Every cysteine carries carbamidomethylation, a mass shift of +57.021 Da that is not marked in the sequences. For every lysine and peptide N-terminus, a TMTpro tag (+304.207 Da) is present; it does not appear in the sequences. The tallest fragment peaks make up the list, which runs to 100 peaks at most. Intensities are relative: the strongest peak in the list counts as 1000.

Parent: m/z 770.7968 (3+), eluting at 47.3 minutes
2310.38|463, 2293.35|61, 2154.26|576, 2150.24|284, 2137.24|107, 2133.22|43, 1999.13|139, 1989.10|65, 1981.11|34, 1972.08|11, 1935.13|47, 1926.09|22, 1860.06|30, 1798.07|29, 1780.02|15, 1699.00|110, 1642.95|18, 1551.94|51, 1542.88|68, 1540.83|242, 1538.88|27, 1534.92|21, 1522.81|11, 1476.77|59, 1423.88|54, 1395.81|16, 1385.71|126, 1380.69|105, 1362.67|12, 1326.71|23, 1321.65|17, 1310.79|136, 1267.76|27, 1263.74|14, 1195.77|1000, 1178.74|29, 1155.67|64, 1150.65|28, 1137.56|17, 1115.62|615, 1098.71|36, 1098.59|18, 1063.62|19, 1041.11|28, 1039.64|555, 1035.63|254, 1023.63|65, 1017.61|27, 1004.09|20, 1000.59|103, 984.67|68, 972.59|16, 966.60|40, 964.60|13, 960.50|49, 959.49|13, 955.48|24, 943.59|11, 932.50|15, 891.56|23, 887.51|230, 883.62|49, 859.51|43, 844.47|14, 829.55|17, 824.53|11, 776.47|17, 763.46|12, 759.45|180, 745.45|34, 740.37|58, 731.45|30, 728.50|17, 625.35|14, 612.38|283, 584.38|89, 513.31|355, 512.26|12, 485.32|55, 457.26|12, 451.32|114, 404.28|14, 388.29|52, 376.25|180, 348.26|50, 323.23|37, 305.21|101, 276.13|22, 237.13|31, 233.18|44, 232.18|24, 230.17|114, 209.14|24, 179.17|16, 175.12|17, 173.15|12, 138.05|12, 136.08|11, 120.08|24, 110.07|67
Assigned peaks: 110.07 immonium H | 120.08 immonium F | 209.14 int(HV-28) | 237.13 int(HV) | 276.13 int(FQ) | 305.21 whole tag | 348.26 a1 | 376.25 b1 | 451.32 y1 | 485.32 a2 | 512.26 int(HVFQ) | 513.31 b2 | 584.38 a3 | 612.38 b3 | 731.45 a4 | 745.45 int(PNTK) | 759.45 b4 | 776.47 y8^2 | 859.51 a5 | 883.62 y2 | 887.51 b5 | 972.59 a6 | 984.67 y3 | 1000.59 b6 | 1098.59 b7-17 | 1098.71 y4 | 1115.62 b7 | 1178.74 y5-17 | 1195.77 y5 | 1310.79 y6 | 1326.71 b9 | 1423.88 y7 | 1534.92 y8-17 | 1551.94 y8 | 1699.00 y9 | 1798.07 y10 | 1860.06 b11 | 1935.13 y11 | 2310.38 precursor
Rank 1: AHVFQIDPNTKK (confident, 99%)
Molecular formula: C87[13C]21H175N21[15N]6O27 | Precursor mass error: +0.4 ppm | Intensity explained: 56% | Bonds covered: 11 of 11 | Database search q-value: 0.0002 | Organism: Rattus norvegicus | Measured neutral mass: 2309.369 Da | Residues whose order the peaks leave open: none

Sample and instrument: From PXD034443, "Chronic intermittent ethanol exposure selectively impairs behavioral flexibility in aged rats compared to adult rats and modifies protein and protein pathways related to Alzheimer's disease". The sample was prepared from Rattus norvegicus. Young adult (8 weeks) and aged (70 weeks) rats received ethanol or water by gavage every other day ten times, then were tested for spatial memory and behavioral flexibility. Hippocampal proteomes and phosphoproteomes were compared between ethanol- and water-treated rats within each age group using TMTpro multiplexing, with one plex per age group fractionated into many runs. Conditions of this sample: material: hippocampus; time: young adult (8 weeks old at start); tmt mix: ethanol gavage and water gavage rats; fraction: 16. The peptides result from digestion with trypsin. Measurements were performed with Q Exactive HF as the instrument.